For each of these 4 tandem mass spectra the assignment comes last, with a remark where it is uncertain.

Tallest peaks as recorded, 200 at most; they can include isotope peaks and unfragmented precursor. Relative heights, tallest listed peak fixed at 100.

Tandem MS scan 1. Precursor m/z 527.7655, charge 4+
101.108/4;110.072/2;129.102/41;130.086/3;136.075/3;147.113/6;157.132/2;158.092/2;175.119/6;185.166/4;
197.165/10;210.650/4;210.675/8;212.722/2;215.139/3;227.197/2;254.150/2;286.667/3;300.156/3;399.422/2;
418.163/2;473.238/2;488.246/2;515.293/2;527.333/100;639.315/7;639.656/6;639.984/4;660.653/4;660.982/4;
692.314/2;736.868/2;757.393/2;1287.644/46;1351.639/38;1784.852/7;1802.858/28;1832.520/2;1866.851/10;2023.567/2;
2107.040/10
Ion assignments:
- 175.119: y1
- 1351.639: y11
- 1866.851: y16
- 660.653: y17^3
- 736.868: b13^2
- 158.092: y1-17
- 1287.644: y11-64
- 1802.858: y16-64
- 101.108: a1
- 300.156: internal-IEG
- 660.982: y17^3 13C
Proposed sequence: KIEGITDLRDESDRTGM(+15.99)R, 0.90

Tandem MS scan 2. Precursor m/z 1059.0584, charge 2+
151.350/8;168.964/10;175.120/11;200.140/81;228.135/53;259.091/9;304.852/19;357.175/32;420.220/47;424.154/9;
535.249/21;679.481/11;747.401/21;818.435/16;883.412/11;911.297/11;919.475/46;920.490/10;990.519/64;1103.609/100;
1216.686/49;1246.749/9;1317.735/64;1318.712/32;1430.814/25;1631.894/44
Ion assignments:
- 175.120: y1
- 420.220: y4
- 535.249: y5
- 747.401: y7
- 818.435: y8
- 919.475: y9
- 990.519: y10
- 1103.609: y11
- 1216.686: y12
- 1317.735: y13
- 1430.814: y14
- 1631.894: y17
- 228.135: b2
- 357.175: b3
- 883.412: b9-18
- 200.140: a2
- 259.091: internal-EE
Proposed sequence: NIEEGGSLTILATALVDTGSR, 0.99

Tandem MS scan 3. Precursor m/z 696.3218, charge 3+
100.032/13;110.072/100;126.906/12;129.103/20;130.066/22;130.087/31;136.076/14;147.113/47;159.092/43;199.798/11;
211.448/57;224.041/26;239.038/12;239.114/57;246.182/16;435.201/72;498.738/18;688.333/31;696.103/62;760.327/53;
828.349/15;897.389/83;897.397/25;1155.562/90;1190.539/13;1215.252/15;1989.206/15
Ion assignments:
- 147.113: y1
- 246.182: y2
- 760.327: b6
- 897.389: b7
- 498.738: b8^2
- 828.349: b14^2
- 129.103: y1-18
- 130.087: y1-17
- 110.072: immonium H
- 159.092: immonium W
Proposed sequence: MERDLDHVEEGNTEWVK, 0.90

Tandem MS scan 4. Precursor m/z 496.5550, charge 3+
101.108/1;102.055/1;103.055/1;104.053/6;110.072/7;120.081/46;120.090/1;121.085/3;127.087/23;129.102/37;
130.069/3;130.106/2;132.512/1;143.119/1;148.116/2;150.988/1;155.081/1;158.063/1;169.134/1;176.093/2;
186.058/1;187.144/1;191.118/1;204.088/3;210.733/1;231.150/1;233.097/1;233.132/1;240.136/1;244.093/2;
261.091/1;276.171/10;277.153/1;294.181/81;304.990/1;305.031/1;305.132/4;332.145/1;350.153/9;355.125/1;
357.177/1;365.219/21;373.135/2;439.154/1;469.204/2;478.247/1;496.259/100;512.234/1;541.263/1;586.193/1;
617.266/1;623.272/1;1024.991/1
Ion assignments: no assignments
Proposed sequence: no confident match

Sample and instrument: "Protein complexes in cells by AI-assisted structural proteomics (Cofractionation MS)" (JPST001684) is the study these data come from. The sample is from Bacillus subtilis subsp. subtilis str. 168. The study maps protein–protein interactions in Bacillus subtilis by combining in-cell crosslinking MS, co-fractionation MS and AlphaFold-Multimer structure prediction. In this co-fractionation dataset, lysates of cells crosslinked in vivo with DSSO and of untreated cells (three replicates each) were separated by size exclusion chromatography and fractions analysed by label-free LC-MS/MS to compare co-elution profiles. The proteins underwent trypsin digestion. MS instrument: Q Exactive.